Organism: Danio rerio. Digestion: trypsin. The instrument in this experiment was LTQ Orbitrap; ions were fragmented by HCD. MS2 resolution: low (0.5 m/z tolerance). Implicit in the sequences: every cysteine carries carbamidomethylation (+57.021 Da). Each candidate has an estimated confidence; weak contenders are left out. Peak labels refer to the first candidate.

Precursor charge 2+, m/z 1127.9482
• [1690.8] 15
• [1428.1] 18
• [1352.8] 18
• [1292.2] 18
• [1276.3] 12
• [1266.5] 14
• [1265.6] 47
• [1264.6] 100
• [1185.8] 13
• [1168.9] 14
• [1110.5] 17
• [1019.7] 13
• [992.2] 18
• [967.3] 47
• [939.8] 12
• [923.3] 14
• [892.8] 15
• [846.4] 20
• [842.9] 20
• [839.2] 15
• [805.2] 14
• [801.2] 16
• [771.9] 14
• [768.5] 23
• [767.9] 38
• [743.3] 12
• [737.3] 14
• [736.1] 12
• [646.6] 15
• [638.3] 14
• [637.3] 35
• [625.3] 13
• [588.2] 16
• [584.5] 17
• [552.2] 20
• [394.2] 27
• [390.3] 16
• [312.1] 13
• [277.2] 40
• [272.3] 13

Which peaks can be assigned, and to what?
394.2 (y_3 +CSK) | 637.3 (y_5 +GW) | 768.5 (y_6 +M) | 839.2 (y_7 +A) | 967.3 (y_8 +Q) | 1264.6 (y_11 +PSI) | 771.9 (y_13(2+) +DY) | 277.2 (b_2 +FE) | 584.5 (y_10(2+) or b_4) | 638.3 (y_5 iso1) | 1265.6 (y_11 iso1)

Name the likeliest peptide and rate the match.
FEM(+15.99)CEDYPSIQAMGWCSK (99%)